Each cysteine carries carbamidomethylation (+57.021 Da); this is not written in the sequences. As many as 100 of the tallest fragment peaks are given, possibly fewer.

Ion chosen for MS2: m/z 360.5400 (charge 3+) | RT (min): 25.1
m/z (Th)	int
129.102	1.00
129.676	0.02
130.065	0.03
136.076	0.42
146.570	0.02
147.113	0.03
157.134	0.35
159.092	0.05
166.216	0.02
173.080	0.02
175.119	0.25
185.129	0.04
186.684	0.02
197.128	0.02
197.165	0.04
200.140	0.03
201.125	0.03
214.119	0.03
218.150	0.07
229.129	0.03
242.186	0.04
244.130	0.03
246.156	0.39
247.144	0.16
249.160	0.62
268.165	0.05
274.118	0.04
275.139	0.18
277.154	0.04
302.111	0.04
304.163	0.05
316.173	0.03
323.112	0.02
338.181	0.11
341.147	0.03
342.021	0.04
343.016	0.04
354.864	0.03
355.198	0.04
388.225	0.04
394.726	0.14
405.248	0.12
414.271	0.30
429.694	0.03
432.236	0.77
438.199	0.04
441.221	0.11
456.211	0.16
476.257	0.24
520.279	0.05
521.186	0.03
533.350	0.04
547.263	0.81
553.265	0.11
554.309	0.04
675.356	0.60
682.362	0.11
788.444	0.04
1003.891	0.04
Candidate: KYLKDWAR (90%)
Modifications: none; Molecular formula: C51H78N14O12; Calculated monoisotopic mass: 1078.5924 Da; Precursor error: +5.4 ppm; Explained intensity: 62%; Protein match: LYR motif-containing protein 2 (LYRM2, Q9NU23); Position in protein: 43-50
Fragment assignments: 547.263 is y4 | 432.236 is y3 | 249.160 is int. YL-CO | 675.356 is y5 | 136.076 is imm. Y | 246.156 is y2 | 175.119 is y1 | 476.257 is y7²⁺ | 275.139 is b2-NH3 | 394.726 is y6²⁺ | 405.248 is b3 | 338.181 is y5²⁺ | 520.279 is int. YLKD | 159.092 is imm. W | 242.186 is int. LK | 277.154 is int. YL | 788.444 is y6 | 274.118 is int. DW-CO | 388.225 is b3-NH3 | 302.111 is int. DW | 355.198 is p-NH3³⁺ iso1 | 533.350 is b4 | 354.864 is p-NH3³⁺ | 229.129 is y2-NH3 | 244.130 is int. KD | 316.173 is b5-NH3²⁺

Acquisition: The sample is from Homo sapiens. Proteolysis: trypsin. How were the ions fragmented? By HCD.